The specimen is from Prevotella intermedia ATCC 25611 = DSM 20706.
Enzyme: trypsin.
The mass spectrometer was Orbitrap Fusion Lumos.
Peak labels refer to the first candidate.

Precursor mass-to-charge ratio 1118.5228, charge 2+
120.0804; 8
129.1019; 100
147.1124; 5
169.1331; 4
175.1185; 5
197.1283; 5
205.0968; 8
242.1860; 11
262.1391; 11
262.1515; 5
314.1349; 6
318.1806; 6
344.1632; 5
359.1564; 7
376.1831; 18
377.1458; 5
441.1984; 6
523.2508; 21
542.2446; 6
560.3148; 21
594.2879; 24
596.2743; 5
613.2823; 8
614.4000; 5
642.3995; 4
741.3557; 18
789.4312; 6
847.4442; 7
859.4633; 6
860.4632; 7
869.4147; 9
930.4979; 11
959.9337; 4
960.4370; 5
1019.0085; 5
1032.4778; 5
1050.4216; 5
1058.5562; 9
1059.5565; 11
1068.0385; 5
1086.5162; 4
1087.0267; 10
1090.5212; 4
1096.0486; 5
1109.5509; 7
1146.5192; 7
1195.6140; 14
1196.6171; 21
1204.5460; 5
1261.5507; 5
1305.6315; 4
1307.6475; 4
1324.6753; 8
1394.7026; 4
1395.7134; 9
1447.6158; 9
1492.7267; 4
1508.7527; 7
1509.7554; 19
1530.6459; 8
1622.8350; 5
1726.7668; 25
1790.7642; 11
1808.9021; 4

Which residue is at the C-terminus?
Lysine, symbol K.

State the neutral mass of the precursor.
The m/z less the proton mass (1.00728), all multiplied by 2, is 2235.031 Da.

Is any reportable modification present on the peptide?
Yes, report oxidation on M7.

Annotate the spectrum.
{"120.08": "immonium F", "129.10": "y1-H2O+", "147.11": "y1+", "205.10": "b2+", "262.14": "y2+", "318.18": "b3+", "344.16": "internal PVM(+15.99)", "359.16": "y3-NH3+", "376.18": "y3+", "377.15": "internal FND", "523.25": "y4+", "594.29": "y5+", "614.40": "a6+", "642.40": "b6+", "741.36": "y6+", "789.43": "b7+", "869.41": "y7+", "959.93": "y16++", "960.44": "y16++ M+1", "1032.48": "y8+", "1086.52": "precursor-CH4SO++", "1087.03": "precursor-CH4SO++ M+1", "1090.52": "b10+", "1146.52": "y9+", "1261.55": "y10+", "1447.62": "y12+", "1530.65": "y13-CH4SO+", "1726.77": "y15-CH4SO+", "1790.76": "y15+"}

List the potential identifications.
FGIKPVM(+15.99)GEDNYQFAFNDK (prob. 0.99)
Likely co-fragmented peptide: TPDLDAINAQHQAALDALNSR (2+, m/z 1117.56): y1+ 175.12, y2+ 262.15, b3+ 314.13, b5+ 542.24, y5+ 560.31, b6+ 613.28, y8+ 859.46, y9+ 930.50, y10+ 1058.56, y11+ 1195.61, y13+ 1394.70, y14+ 1508.75